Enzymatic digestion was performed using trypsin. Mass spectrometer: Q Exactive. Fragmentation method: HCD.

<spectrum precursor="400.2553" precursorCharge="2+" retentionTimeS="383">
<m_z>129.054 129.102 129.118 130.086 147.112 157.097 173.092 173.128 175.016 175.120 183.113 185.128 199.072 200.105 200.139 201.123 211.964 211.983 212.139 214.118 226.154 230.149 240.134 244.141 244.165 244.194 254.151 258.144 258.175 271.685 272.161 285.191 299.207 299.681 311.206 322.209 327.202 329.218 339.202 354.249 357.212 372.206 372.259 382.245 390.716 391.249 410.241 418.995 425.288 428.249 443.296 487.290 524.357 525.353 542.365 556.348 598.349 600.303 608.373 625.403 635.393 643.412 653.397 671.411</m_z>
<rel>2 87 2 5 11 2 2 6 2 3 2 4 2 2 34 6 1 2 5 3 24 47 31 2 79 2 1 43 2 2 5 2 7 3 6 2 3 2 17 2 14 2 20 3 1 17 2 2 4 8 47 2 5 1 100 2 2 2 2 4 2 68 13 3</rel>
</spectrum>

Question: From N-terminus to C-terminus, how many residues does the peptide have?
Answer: 7 amino acid residues.

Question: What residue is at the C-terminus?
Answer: That is lysine (K).

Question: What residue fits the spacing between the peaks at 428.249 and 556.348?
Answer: Observed 128.099, residue mass 128.095, matched to lysine (K).

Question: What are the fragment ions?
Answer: 147.112 (y(1)) | 244.165 (y(2)) | 372.259 (y(3)) | 443.296 (y(4)) | 671.411 (y(6)) | 357.212 (b(3)) | 428.249 (b(4)) | 556.348 (b(5)) | 653.397 (b(6)) | 327.202 (b(6)++) | 129.102 (y(1)-H2O) | 130.086 (y(1)-NH3) | 226.154 (y(2)-H2O) | 354.249 (y(3)-H2O) | 425.288 (y(4)-H2O) | 339.202 (b(3)-H2O) | 410.241 (b(4)-H2O) | 329.218 (a(3)) | 625.403 (a(6)) | 391.249 (precursor-H2O++)

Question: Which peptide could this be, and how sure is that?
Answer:
1) KLDAKPK, very likely, 95%

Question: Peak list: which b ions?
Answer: b3, b4, b5 and b6.

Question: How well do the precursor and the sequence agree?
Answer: -0.4 ppm, based on a calculated m/z of 400.2554.

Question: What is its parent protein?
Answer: Retrotransposon gag domain-containing protein (C24_LOCUS5, A0A5S9RSN7), residues 479 to 485 (shared; other genes: 4).

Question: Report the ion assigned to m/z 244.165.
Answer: At m/z 244.165: y(2), corresponding to the last 2 residues (PK), charge 1+.